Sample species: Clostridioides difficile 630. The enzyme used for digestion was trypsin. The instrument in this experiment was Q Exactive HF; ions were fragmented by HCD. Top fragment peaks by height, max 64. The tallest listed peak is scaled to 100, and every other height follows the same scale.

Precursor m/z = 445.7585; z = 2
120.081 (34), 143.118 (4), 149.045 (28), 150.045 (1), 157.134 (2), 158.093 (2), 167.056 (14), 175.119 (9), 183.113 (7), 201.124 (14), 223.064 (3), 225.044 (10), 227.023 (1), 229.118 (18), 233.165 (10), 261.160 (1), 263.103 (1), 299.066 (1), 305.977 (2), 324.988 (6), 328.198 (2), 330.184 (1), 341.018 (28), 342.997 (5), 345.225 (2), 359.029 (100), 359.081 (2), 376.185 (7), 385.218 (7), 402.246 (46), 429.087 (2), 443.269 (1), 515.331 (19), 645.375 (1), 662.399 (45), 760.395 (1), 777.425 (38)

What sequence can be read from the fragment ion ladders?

With a charge of 2+, the precursor at m/z 445.7585 amounts to 889.502 Da as a neutral molecule.

The y series is read from the C-terminus and starts from water plus a proton (19.018):
y1 175.119: +156.101 = R
y3 345.225: +170.106 = a gap, perhaps A + V, or G + L/I
y4 402.246: +57.021 = G
y5 515.331: +113.085 = L/I
y6 662.399: +147.068 = F
y7 777.425: +115.026 = D
How far from the last y ion to MH+? 113.08 = L/I

The b ions, taken from the N-terminus, build up from a proton (1.007):
b2 229.118: +228.111 = a gap, perhaps D + L/I, or E + V, or M + P
b3 376.185: +147.067 = F

From these steps alone: LDFLG<gap 170.106>R. L = Leu or Ile.

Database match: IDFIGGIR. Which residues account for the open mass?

170.106 = GI (calculated 170.106)
Peptide mass: 889.502 Da (calculated).

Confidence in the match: 0.99
Peak identities:
ion	m/z
y1	175.12
y3	345.23
y4	402.25
y5	515.33
y6	662.40
y7	777.43
b2	229.12
b3	376.19
y1-NH3	158.09
y3-NH3	328.20
y4-NH3	385.22
y6-NH3	645.38
y7-NH3	760.40
a2	201.12
internal FI-CO	233.17
internal FI	261.16
internal DF	263.10
immonium F	120.08